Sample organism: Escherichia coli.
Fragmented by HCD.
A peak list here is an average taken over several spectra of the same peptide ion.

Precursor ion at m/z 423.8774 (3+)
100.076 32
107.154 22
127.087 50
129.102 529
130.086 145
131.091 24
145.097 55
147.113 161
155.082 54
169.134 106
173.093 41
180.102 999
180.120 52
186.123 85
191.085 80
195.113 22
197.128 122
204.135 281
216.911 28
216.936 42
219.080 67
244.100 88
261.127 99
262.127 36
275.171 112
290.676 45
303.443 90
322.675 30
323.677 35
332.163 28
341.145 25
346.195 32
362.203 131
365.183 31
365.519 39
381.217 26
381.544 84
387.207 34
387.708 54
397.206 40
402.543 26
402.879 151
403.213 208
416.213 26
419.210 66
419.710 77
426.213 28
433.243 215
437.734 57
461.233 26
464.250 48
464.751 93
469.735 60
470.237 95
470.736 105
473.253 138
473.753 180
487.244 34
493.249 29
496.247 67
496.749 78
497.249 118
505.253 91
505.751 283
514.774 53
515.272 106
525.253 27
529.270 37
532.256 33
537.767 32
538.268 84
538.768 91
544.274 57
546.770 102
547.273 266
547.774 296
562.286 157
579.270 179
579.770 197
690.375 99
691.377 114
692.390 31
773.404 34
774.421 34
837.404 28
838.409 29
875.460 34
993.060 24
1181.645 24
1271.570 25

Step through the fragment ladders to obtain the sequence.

The 3+ precursor at m/z 423.8774 corresponds to a neutral mass of 1268.610 Da.

y-ion ladder, read starting at the C-terminus, from H2O plus a proton (19.018):
y1 147.113: +128.095 = K
y2 204.135: +57.022 = G
y3 275.171: +71.036 = A
y4 362.203: +87.032 = S
y5 433.243: +71.040 = A
y6 562.286: +129.043 = E
y7 690.375: +128.089 = K
Last y ion to whole peptide (MH+): 579.24 = residues left unassigned

For the b series, read from the N-terminus and start from a proton (1.007):
b2 261.127: +260.120 = possibly L/I + M(+15.99), or P + Y (order not shown)
b3 332.163: +71.036 = A

From b 332.163, y 690.375 and the neutral mass: 248.09 = possibly M(+15.99) + T (order not shown)

Sequence with mass gaps: <gap 260.120>A<gap 248.09>KEASAGK.

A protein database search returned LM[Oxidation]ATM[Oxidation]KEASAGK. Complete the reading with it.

260.120: LM[Oxidation], 260.119 by calculation
248.09: TM[Oxidation], 248.083 by calculation
Whole peptide: calculated 1268.610 Da, measured 1268.610.

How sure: confident
Peak identities: 147.113 y1 | 204.135 y2 | 275.171 y3 | 362.203 y4 | 433.243 y5 | 562.286 y6 | 690.375 y7 | 469.735 y9++ | 505.253 y10++ | 261.127 b2 | 332.163 b3 | 129.102 y1-H2O | 130.086 y1-NH3 | 186.123 y2-H2O | 173.093 y4-NH3++ | 416.213 y5-NH3 | 544.274 y6-H2O | 437.734 y9-CH4SO++ | 473.253 y10-CH4SO++ | 496.247 y10-H2O++ | 496.749 y10-NH3++ | 197.128 b2-CH4SO | 402.543 precursor-CH4SO+++ | 131.091 y1-NH3 isotope | 262.127 b2 isotope